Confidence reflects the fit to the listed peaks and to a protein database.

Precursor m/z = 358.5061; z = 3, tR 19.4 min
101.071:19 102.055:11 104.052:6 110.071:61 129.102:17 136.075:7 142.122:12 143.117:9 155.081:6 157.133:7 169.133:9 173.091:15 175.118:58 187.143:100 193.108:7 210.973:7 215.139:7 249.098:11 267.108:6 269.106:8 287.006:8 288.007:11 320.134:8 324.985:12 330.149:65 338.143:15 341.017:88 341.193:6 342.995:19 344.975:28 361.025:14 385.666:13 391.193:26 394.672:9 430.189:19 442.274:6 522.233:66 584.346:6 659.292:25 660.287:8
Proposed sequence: TIAEHMTDR
Certainty: almost certain, 99%
Monoisotopic mass: 1072.4971 Da; Precursor mass error: -0.6 ppm; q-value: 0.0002; Observed mass: 1072.496 Da
Explained peaks: immonium E 102.055 | immonium M 104.052 | immonium H 110.071 | y1 175.118 | a2 187.143 | b2 215.139 | EH-H2O internal 249.098 | EH internal 267.108 | HM internal 269.106 | AEH-H2O internal 320.134 | y5(2+) 330.149 | AEH internal 338.143 | y6-H2O(2+) 385.666 | y3 391.193 | y6(2+) 394.672 | y7(2+) 430.189 | y4 522.233 | y5 659.292

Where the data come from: Enzyme: trypsin. Data were collected on Q Exactive HF.